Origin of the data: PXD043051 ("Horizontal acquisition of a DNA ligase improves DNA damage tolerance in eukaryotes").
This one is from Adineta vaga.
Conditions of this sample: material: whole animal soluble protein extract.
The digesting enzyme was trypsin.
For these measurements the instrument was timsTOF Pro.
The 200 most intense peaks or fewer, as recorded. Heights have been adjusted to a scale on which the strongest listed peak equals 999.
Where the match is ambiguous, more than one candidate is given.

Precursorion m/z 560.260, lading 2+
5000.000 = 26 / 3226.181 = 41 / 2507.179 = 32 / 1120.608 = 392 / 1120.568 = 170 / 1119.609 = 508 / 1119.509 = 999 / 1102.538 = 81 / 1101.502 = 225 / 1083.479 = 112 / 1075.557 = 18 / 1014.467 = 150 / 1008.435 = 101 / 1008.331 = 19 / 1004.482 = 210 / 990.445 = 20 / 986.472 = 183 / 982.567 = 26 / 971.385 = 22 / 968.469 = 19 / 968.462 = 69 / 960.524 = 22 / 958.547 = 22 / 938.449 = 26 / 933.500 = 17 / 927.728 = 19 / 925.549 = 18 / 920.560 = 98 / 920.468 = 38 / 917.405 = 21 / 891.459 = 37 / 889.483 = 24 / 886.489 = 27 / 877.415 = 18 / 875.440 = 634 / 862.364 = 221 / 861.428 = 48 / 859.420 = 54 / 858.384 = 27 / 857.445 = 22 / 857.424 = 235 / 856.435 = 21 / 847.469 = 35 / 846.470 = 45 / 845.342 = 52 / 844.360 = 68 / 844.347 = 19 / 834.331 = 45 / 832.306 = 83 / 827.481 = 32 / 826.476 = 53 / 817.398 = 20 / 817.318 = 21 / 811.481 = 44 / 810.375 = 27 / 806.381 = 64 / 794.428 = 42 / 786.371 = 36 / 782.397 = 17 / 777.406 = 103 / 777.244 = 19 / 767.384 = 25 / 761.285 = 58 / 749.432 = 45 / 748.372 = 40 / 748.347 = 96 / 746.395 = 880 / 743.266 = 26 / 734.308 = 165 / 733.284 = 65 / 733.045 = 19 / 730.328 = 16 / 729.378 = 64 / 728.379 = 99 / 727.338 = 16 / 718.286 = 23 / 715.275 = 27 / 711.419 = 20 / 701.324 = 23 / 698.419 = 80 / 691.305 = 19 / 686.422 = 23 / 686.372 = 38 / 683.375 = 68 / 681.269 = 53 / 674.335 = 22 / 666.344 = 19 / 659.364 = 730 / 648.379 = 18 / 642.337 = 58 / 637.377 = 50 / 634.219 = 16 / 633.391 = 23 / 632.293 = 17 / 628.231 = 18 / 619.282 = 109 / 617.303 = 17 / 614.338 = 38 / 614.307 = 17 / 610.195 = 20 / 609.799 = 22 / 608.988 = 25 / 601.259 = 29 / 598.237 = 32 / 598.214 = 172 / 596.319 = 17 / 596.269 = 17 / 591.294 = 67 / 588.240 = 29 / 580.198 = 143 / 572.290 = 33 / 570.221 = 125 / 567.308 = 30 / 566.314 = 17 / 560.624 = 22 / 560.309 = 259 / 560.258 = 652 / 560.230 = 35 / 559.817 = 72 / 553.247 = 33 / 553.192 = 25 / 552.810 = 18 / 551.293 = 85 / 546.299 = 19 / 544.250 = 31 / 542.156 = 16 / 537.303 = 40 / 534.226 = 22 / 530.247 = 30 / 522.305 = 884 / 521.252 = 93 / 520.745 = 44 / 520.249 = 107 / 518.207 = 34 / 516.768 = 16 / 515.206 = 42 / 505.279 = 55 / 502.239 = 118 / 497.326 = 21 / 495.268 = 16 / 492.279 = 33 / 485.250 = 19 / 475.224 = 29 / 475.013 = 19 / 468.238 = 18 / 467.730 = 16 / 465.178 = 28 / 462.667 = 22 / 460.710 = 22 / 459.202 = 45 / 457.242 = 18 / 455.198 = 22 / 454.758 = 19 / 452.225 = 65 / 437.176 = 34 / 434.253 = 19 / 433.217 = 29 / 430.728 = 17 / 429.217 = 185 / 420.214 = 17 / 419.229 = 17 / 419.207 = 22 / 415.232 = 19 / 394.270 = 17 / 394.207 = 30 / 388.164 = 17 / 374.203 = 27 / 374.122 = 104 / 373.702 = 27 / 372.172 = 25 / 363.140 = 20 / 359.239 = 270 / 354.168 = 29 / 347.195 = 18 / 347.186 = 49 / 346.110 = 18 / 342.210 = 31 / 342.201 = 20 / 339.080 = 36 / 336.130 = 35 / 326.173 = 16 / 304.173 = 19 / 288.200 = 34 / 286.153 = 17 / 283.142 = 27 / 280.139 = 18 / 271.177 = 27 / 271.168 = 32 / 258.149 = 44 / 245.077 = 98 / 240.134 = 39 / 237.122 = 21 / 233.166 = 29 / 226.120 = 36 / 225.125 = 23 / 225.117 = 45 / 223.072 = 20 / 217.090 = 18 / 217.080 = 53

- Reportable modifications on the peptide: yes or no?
  No, none.

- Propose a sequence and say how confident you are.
  DEESHYALR
How sure: confident
Alternatives: none

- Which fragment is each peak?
  288.20: y2 | 359.24: y3 | 522.31: y4 | 659.36: y5 | 746.40: y6 | 373.70: y6++ | 875.44: y7 | 1004.48: y8 | 245.08: b2 | 374.12: b3 | 598.21: b5 | 761.29: b6 | 832.31: b7 | 271.18: y2-NH3 | 342.21: y3-NH3 | 505.28: y4-NH3 | 642.34: y5-NH3 | 728.38: y6-H2O | 857.42: y7-H2O | 429.22: y7-H2O++ | 986.47: y8-H2O | 580.20: b5-H2O | 743.27: b6-H2O | 217.08: a2 | 570.22: a5 | 733.28: a6 | 560.26: prec++ | 1119.51: prec | 388.16: internal-SHY | 459.20: internal-SHYA | 485.25: internal-HYAL | 374.20: y6++ iso1 | 729.38: y6-H2O iso1

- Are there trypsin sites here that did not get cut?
  No, none.

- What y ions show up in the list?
  y2, y3, y4, y5, y6, y7 and y8.

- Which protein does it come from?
  Uncharacterized protein (EDS130_LOCUS11737, A0A814NFT1, Adineta ricciae), residues 309 to 317 (other genes whose proteins hold it: 1).